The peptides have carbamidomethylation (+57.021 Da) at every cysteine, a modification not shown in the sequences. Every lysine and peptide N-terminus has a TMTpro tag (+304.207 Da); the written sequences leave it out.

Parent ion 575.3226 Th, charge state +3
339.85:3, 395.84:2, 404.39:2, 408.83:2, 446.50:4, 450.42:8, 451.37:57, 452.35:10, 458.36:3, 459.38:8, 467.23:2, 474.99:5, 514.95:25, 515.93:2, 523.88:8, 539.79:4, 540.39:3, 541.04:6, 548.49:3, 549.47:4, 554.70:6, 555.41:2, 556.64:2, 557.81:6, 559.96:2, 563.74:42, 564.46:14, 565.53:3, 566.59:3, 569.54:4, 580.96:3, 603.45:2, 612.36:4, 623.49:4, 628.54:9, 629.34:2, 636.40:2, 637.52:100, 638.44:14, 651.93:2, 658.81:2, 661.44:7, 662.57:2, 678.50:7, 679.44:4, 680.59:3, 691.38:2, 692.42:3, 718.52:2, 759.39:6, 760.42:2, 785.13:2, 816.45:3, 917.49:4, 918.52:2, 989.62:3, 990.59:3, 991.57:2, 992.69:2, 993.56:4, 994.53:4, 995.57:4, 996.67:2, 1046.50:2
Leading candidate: GSYFGTENLK, 99%
Formula: C66[13C]14H124N14[15N]4O23; Calculated monoisotopic mass: 1722.9438 Da; Precursor error: +1.3 ppm; Explained intensity: 58%; Backbone bonds with an ion: 7 of 9; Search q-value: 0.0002; Source protein: Nuclear RNA export factor 1 (NXF1, Q9UBU9); Position in protein: 375-384; Residues whose order the peaks leave open: G1-Y3
Matched peaks: 451.37 is y1, 452.35 is y1 isotope, 459.38 is b6++, 514.95 is b7-H2O++, 564.46 is y2, 565.53 is y2 isotope, 612.36 is b3, 628.54 is b9-H2O++, 637.52 is b9++, 661.44 is y3-NH3, 662.57 is y3-NH3 isotope, 678.50 is y3, 679.44 is y3 isotope, 759.39 is b4, 760.42 is b4 isotope, 816.45 is b5, 917.49 is b6, 918.52 is b6 isotope, 1046.50 is b7

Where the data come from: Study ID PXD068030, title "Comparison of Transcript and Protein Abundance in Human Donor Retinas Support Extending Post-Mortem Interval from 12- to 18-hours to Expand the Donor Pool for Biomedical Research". The origin of the sample is Homo sapiens. The study tested whether extending the post-mortem interval from 12 to 18 hours changes transcript and protein abundance in human donor retinas. Paired eyes from 7 donors were used: the right eye retina was preserved at 12 hours and the left eye at 18 hours. Proteins were measured by TMTpro 16-plex quantitative proteomics, with all samples in one multiplex split into high-pH fractions. Experimental condition: material: retina (macular punch inferior to fovea); mixed in multiplex: post-mortem interval 12 h and 18 h, 7 donors; fraction: high pH fraction 29% acetonitrile. The enzyme used for digestion was trypsin. Instrument and fragmentation method: Orbitrap Eclipse, CID. Fragment m/z values are accurate only to about 0.5.